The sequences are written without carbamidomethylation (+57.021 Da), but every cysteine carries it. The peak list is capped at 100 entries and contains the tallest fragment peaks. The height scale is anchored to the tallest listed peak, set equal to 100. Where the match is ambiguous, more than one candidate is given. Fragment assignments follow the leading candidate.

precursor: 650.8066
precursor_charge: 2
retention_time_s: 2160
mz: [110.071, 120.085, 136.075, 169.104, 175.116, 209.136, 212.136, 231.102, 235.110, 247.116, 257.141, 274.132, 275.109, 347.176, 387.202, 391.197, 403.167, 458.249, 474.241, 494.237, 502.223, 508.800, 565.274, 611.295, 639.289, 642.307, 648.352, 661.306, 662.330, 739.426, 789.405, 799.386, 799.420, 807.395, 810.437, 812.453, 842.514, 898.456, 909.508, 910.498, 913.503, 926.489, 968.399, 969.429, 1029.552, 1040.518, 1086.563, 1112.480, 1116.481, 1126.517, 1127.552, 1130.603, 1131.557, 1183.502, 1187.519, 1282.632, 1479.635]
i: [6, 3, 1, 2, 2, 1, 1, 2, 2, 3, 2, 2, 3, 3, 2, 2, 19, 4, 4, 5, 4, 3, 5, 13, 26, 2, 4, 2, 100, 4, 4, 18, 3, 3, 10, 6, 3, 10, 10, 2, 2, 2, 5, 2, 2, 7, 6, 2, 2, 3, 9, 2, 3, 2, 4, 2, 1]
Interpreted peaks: 175.116 y(1), 494.237 y(4), 565.274 y(5), 662.330 y(6), 799.386 y(7), 898.456 y(8), 403.167 b(3), 502.223 b(4), 639.289 b(5), 1126.517 b(10), 274.132 y(5)-H2O²⁺, 391.197 y(7)-H2O²⁺, 611.295 a(5), 110.071 immonium H, 136.075 immonium Y
Leading candidate: (pyro)-QYQVHPAFGDR (confidence 99%)
Modified residues: cyclisation to pyroglutamate on the N-terminus; Explained intensity: 60%; Cleavages seen: 6 of 10; Residues the ladder does not order: Q1-Q3, F8-D10

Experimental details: Digest: trypsin.